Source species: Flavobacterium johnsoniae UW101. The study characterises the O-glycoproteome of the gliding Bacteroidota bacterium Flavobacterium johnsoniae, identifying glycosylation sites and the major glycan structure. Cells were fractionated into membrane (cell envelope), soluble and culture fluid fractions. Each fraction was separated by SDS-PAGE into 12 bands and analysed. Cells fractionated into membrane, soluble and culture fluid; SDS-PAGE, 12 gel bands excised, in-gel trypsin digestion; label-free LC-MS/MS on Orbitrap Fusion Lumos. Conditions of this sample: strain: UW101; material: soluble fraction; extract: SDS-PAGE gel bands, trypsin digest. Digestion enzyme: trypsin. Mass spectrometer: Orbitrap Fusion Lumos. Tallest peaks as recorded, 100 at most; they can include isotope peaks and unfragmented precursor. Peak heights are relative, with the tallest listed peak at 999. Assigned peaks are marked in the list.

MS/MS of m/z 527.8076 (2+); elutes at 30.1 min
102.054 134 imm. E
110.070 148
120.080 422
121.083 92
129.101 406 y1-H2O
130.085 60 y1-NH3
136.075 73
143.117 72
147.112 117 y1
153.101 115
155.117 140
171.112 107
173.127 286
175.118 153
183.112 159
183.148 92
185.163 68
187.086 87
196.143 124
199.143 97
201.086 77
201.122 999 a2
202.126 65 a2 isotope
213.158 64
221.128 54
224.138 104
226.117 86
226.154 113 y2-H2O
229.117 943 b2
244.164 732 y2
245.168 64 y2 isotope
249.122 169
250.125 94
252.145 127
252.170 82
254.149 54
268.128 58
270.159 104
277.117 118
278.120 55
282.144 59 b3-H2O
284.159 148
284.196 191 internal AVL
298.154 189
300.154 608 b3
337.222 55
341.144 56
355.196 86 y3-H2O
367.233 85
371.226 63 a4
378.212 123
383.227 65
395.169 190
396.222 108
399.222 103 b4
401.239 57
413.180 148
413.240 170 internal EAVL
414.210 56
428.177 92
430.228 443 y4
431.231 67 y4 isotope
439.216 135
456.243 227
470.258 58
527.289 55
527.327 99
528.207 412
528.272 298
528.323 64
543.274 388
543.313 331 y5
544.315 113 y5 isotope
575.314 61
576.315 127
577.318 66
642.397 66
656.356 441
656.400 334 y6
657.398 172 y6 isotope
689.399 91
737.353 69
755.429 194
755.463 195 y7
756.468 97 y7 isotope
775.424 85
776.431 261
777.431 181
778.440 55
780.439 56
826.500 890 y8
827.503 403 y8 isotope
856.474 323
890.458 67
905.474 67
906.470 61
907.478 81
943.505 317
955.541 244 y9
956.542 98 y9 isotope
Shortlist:
1. VEAVLIGEPK - almost certain, 99%
Mods: none | Theoretical neutral mass: 1053.6070 Da | Precursor error: -6.0 ppm | Cleavages seen: 8 of 9 | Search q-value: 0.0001 | Taxon: Flavobacterium johnsoniae